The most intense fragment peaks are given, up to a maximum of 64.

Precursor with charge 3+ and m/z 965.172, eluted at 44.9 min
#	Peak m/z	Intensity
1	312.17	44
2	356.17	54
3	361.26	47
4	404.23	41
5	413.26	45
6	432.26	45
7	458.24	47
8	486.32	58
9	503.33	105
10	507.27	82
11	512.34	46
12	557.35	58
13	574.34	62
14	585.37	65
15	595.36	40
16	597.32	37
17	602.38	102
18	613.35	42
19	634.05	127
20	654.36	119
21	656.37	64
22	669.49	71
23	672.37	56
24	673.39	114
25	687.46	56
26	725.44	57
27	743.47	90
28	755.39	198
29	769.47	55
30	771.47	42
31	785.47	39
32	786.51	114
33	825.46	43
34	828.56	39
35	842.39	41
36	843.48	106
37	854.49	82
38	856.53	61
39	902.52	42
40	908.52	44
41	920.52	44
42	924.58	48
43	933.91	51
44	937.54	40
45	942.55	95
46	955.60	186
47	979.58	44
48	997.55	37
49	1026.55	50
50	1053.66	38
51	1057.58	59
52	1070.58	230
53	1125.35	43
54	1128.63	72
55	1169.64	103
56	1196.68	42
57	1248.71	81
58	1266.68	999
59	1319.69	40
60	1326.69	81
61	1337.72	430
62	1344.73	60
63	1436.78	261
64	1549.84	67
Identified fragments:
507.27	y4
654.36	y5
755.39	y6
854.49	y7
955.60	y8
1070.58	y9
1169.64	y10
1266.68	y11
634.05	y11++
1337.72	y12
669.49	y12++
1436.78	y13
1549.84	y14
361.26	b3
432.26	b4
503.33	b5
602.38	b6
673.39	b7
786.51	b8
843.48	b9
942.55	b10
1057.58	b11
1128.63	b12
1344.73	b14
937.54	y8-H2O
1248.71	y11-H2O
1319.69	y12-H2O
486.32	b5-NH3
656.37	b7-NH3
769.47	b8-NH3
825.46	b9-H2O
924.58	b10-H2O
1326.69	b14-H2O
404.23	a4
574.34	a6
Candidate: VFNAAVALGVDASEIVAPVDTVTFC(cam)LSK (99%)
Mods: carbamidomethylation on C25 | Formula: C130H209N31O41S | Bond coverage: 21 of 27 | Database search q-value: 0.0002 | Precursor neutral mass: 2892.494 Da

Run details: Digested with trypsin. Instrument | Orbitrap Fusion Lumos. Fragments were measured at unit resolution, so match them within 0.5 m/z.